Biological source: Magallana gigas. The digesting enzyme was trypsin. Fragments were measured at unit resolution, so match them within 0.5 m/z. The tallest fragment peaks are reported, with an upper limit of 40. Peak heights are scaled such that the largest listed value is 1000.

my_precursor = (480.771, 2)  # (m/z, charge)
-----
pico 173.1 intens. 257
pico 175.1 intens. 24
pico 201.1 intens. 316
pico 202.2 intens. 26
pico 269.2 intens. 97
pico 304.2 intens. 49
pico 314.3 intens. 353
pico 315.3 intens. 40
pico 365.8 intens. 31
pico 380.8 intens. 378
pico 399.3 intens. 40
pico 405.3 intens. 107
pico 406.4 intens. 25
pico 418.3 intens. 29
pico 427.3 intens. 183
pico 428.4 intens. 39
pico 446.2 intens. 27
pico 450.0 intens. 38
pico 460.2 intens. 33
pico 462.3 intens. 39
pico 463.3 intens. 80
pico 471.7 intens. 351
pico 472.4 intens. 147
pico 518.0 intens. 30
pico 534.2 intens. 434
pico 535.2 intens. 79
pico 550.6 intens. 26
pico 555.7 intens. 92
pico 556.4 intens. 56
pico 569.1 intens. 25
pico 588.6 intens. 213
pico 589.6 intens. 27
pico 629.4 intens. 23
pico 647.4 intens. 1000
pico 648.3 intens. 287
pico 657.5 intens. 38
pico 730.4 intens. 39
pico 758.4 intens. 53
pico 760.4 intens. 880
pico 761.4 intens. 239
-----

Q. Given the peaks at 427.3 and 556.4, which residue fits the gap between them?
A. A gap of 129.1 fits glutamate (E), residue mass 129.0.

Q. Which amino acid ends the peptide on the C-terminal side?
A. Arginine [R].

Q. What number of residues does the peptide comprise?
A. It has 8 residues.

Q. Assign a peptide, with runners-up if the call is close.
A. SLIIETER (very strong)

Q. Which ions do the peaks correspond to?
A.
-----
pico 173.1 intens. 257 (a2)
pico 175.1 intens. 24 (y1)
pico 201.1 intens. 316 (b2)
pico 202.2 intens. 26 (unassigned)
pico 269.2 intens. 97 (unassigned)
pico 304.2 intens. 49 (y2)
pico 314.3 intens. 353 (b3)
pico 315.3 intens. 40 (unassigned)
pico 365.8 intens. 31 (unassigned)
pico 380.8 intens. 378 (y6++)
pico 399.3 intens. 40 (a4)
pico 405.3 intens. 107 (y3)
pico 406.4 intens. 25 (y3 iso1)
pico 418.3 intens. 29 (unassigned)
pico 427.3 intens. 183 (b4)
pico 428.4 intens. 39 (b4 iso1)
pico 446.2 intens. 27 (unassigned)
pico 450.0 intens. 38 (unassigned)
pico 460.2 intens. 33 (unassigned)
pico 462.3 intens. 39 (unassigned)
pico 463.3 intens. 80 (unassigned)
pico 471.7 intens. 351 (precursor-H2O++)
pico 472.4 intens. 147 (unassigned)
pico 518.0 intens. 30 (unassigned)
pico 534.2 intens. 434 (y4)
pico 535.2 intens. 79 (y4 iso1)
pico 550.6 intens. 26 (unassigned)
pico 555.7 intens. 92 (unassigned)
pico 556.4 intens. 56 (b5)
pico 569.1 intens. 25 (unassigned)
pico 588.6 intens. 213 (unassigned)
pico 589.6 intens. 27 (unassigned)
pico 629.4 intens. 23 (unassigned)
pico 647.4 intens. 1000 (y5)
pico 648.3 intens. 287 (y5 iso1)
pico 657.5 intens. 38 (b6)
pico 730.4 intens. 39 (unassigned)
pico 758.4 intens. 53 (unassigned)
pico 760.4 intens. 880 (y6)
pico 761.4 intens. 239 (y6 iso1)
-----

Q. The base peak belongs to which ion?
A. Identity of m/z 647.4: y5 - the last 5 residues (IETER), charge 1+.

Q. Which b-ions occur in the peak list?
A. b2, b3, b4, b5 and b6.

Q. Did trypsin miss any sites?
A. None.

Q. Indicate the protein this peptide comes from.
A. Mitochondria-eating protein C-terminal domain-containing protein (CGI_10002332, K1PU25), residues 519 to 526.